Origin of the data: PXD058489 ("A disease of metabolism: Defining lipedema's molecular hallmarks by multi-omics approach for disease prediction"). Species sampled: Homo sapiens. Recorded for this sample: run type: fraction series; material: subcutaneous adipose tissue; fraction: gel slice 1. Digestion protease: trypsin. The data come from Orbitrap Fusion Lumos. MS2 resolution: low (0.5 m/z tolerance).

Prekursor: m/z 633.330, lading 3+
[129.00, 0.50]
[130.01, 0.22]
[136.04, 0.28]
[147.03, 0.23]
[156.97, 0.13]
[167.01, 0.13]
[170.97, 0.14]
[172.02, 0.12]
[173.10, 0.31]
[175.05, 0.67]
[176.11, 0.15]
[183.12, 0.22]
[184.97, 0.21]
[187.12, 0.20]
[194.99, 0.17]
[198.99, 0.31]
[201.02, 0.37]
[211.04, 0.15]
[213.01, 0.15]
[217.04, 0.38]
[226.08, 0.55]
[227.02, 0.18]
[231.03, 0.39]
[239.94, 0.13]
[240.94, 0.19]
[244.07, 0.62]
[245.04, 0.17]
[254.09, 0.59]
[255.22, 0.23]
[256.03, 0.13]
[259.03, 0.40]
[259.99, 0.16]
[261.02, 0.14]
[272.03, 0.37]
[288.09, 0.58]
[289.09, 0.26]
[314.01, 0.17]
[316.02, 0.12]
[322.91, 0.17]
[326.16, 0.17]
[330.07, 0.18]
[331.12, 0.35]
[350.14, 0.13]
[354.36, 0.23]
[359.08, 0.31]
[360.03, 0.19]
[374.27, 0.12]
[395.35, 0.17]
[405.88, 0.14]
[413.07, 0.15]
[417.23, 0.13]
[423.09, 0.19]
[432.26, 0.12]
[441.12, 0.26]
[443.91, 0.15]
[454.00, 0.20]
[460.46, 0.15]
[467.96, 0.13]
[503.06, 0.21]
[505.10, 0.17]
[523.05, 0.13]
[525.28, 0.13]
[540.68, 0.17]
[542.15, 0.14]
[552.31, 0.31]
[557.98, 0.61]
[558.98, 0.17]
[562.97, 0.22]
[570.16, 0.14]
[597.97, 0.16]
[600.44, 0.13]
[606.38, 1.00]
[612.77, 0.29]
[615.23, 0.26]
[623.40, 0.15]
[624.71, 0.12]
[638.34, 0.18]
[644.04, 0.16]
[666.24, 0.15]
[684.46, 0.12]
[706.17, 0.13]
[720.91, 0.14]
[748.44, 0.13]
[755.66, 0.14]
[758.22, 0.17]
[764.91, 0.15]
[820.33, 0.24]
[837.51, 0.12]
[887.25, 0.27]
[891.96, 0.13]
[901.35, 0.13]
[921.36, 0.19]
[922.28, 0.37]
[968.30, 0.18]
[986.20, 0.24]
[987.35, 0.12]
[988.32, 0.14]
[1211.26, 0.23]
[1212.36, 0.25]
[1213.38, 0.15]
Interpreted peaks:
mz,ion
147.03,y1 +K
244.07,y2 +P
331.12,y3 +S
758.22,y7
557.98,y10^2 +KVE
820.33,y15^2
259.03,b2 +EE
129.00,y1-H2O
226.08,y2-H2O
441.12,b4-H2O
570.16,b5-H2O
231.03,a2
606.38,y11^2 or b11^2
Interpretation: EELSEVPKVEAENISPK
Match confidence: 99%
Other possibilities: n/a
Monoisotopic mass: 1896.9680 Da | Bonds covered: 6 of 16 | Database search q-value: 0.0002 | Protein's organism: Homo sapiens